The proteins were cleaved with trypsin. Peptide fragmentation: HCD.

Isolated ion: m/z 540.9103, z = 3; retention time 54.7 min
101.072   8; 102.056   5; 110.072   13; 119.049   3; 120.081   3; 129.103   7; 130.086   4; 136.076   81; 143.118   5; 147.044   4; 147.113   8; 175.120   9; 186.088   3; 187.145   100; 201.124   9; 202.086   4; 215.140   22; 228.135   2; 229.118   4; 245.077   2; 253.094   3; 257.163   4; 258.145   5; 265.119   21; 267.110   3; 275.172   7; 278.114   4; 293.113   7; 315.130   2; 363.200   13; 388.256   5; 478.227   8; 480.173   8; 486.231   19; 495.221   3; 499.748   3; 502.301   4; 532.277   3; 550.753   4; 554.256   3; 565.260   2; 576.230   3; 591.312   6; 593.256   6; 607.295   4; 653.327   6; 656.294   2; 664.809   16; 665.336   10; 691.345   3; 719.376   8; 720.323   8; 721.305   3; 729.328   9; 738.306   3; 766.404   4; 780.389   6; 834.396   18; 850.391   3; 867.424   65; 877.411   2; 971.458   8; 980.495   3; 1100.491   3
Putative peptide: YEDLEHDQLDSTR [high, 99%]
Calculated mass: 1619.7063 Da | Precursor error: +1.7 ppm | Bond coverage: 11 of 12 | Measured neutral mass: 1619.709 Da
Fragment annotation:
101.072   8 Q immonium; 102.056   5 E immonium; 110.072   13 H immonium; 119.049   3 n/a; 120.081   3 n/a; 129.103   7 n/a; 130.086   4 n/a; 136.076   81 Y immonium; 143.118   5 n/a; 147.044   4 n/a; 147.113   8 n/a; 175.120   9 y1+; 186.088   3 n/a; 187.145   100 n/a; 201.124   9 internal DL-CO; 202.086   4 n/a; 215.140   22 n/a; 228.135   2 n/a; 229.118   4 internal DL; 245.077   2 internal ED; 253.094   3 internal HD; 257.163   4 n/a; 258.145   5 n/a; 265.119   21 a2+; 267.110   3 internal EH; 275.172   7 n/a; 278.114   4 n/a; 293.113   7 b2+; 315.130   2 n/a; 363.200   13 y3+; 388.256   5 n/a; 478.227   8 y4+; 480.173   8 n/a; 486.231   19 y8++; 495.221   3 internal DLEH; 499.748   3 n/a; 502.301   4 n/a; 532.277   3 n/a; 550.753   4 y9++; 554.256   3 n/a; 565.260   2 n/a; 576.230   3 n/a; 591.312   6 y5+; 593.256   6 n/a; 607.295   4 y10++; 653.327   6 n/a; 656.294   2 y11-NH3++; 664.809   16 y11++; 665.336   10 n/a; 691.345   3 n/a; 719.376   8 y6+; 720.323   8 y12-H2O++; 721.305   3 n/a; 729.328   9 y12++; 738.306   3 n/a; 766.404   4 n/a; 780.389   6 n/a; 834.396   18 y7+; 850.391   3 n/a; 867.424   65 n/a; 877.411   2 n/a; 971.458   8 y8+; 980.495   3 n/a; 1100.491   3 y9+